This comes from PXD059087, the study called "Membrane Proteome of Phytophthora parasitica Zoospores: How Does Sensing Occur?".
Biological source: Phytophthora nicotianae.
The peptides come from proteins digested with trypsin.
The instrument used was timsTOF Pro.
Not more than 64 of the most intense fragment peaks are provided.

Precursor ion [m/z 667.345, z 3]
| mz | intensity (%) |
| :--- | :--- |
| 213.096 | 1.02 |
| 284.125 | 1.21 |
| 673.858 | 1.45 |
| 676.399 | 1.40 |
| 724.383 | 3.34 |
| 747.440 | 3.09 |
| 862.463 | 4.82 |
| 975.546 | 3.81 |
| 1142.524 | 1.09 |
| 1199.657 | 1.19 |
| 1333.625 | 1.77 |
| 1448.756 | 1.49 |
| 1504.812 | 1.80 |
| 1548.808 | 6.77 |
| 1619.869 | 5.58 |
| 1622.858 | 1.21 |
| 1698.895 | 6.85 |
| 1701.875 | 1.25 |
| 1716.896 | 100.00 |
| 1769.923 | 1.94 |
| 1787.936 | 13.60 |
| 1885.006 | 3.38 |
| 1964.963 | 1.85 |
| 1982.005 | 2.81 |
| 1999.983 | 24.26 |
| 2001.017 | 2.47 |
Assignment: DPAPATTFSHLDATTVLSR
Probability: 99%
Molecular formula: C87H138N24O30
Calculated monoisotopic mass: 1999.0011 Da
Observed mass: 1999.013 Da
Fragment ions: b3+ = 284.125, y12++ = 673.858, y6+ = 676.399, y13++ = 724.383, y7+ = 747.440, y8+ = 862.463, y9+ = 975.546, y11+ = 1199.657, y14+ = 1548.808, y16-H2O+ = 1698.895, y16+ = 1716.896, y17-H2O+ = 1769.923, y17+ = 1787.936, y18+ = 1885.006